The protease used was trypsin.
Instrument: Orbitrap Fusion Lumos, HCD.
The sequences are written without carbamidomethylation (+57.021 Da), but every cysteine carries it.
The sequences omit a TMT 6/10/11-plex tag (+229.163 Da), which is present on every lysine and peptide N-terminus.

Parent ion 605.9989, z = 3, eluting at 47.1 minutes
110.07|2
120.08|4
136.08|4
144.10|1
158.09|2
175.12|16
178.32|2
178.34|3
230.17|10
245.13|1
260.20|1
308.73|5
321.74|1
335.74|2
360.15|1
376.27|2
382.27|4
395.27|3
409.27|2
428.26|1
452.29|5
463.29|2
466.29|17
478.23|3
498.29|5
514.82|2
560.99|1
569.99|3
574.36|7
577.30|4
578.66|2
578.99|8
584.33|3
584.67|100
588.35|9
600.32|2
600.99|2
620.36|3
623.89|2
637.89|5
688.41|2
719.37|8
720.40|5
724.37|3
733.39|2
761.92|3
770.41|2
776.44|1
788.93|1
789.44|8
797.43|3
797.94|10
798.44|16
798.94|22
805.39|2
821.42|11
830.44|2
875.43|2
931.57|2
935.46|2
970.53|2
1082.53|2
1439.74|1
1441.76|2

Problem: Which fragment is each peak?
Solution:
175.12: y1
478.23: y4
577.30: y5
724.37: y6
821.42: y7
935.46: y8
1082.53: y9
498.29: b4^2
620.36: b6^2
720.40: b8^2
158.09: y1-NH3
360.15: y3-NH3
931.57: b4-CH4SO
584.67: precursor-CH4SO^3
600.32: precursor-NH3^3
120.08: F immonium
230.17: cleaved tag

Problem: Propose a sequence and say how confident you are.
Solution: M[+15.9949]KFNPFVTSDR, very strong, 99%

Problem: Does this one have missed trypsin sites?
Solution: 1 in total, after K2.